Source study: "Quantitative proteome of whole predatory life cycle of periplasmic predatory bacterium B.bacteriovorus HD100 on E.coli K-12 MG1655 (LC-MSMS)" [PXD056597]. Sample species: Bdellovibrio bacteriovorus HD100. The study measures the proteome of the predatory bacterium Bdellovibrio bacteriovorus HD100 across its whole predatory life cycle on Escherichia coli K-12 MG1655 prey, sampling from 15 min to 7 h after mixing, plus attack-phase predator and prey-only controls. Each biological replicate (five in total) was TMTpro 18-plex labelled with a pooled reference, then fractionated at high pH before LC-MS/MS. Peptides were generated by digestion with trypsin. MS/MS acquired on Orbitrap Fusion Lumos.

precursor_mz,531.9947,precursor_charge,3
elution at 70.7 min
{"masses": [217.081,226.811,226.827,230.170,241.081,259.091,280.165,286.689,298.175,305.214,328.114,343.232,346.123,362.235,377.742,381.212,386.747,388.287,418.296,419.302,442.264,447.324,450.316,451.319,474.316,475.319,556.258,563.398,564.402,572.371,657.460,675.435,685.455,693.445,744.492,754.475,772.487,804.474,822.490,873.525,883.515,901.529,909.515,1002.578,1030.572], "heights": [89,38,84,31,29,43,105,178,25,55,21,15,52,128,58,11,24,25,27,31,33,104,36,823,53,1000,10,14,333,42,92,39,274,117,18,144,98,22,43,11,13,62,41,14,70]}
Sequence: (+304.21)-GLPLSEEIK(+304.21) - 99%
Modifications: a TMTpro tag on the N-terminus and a TMTpro tag on K9
Elemental formula: C60[13C]14H126N12[15N]4O21
Intensity explained: 85%
Bond coverage: 8 of 8
Protein match: HD-GYP domain-containing protein (Bd1762, Q6MM79)
Measured neutral mass: 1592.962 Da
Order not shown by the fragments: none
Peak identities:
  217.081 internal SE
  241.081 internal EE-H2O
  259.091 internal EE
  280.165 internal PLS-H2O
  298.175 internal PLS
  305.214 intact tag
  328.114 internal SEE-H2O
  346.123 internal SEE
  362.235 b1
  447.324 a2
  451.319 y1
  475.319 b2
  556.258 internal PLSEE
  564.402 y2
  572.371 b3
  657.460 a4
  675.435 y3-H2O
  685.455 b4
  693.445 y3
  744.492 a5
  754.475 b5-H2O
  772.487 b5
  804.474 y4-H2O
  822.490 y4
  883.515 b6-H2O
  901.529 b6
  909.515 y5
  1002.578 a7
  1030.572 b7